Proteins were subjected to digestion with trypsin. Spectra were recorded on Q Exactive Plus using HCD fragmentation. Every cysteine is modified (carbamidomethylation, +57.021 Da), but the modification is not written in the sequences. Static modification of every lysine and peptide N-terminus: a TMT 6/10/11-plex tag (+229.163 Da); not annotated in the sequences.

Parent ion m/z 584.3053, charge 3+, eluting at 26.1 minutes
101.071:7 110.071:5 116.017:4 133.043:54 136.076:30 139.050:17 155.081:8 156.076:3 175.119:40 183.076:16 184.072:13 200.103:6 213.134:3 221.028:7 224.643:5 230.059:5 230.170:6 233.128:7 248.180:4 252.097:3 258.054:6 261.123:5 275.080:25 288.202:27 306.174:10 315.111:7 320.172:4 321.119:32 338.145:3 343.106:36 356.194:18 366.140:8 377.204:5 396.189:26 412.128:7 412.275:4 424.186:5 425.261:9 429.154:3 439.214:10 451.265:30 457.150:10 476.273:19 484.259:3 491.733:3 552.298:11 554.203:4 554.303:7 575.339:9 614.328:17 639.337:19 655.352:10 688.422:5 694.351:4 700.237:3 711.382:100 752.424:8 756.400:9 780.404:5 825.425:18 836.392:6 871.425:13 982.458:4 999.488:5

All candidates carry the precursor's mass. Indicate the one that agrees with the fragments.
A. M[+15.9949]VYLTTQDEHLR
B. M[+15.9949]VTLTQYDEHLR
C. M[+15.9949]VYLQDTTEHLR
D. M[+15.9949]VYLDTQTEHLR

Option C. The b and y ions that match come to 10 for A, 7 for B, 13 for C and 11 for D.

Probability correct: 0.99
Ions assigned:
| m/z | ion |
|---|---|
| 101.071 | imm Q |
| 110.071 | imm H |
| 136.076 | imm Y |
| 175.119 | y1 |
| 213.134 | y3^2 |
| 230.170 | cleaved tag |
| 288.202 | y2 |
| 377.204 | b1 |
| 412.275 | b2-64 |
| 425.261 | y3 |
| 476.273 | b2 |
| 491.733 | y8-17^2 |
| 554.303 | y4 |
| 575.339 | b3-64 |
| 639.337 | b3 |
| 655.352 | y5 |
| 688.422 | b4-64 |
| 752.424 | b4 |
| 756.400 | y6 |
| 871.425 | y7 |
| 982.458 | y8-17 |
| 999.488 | y8 |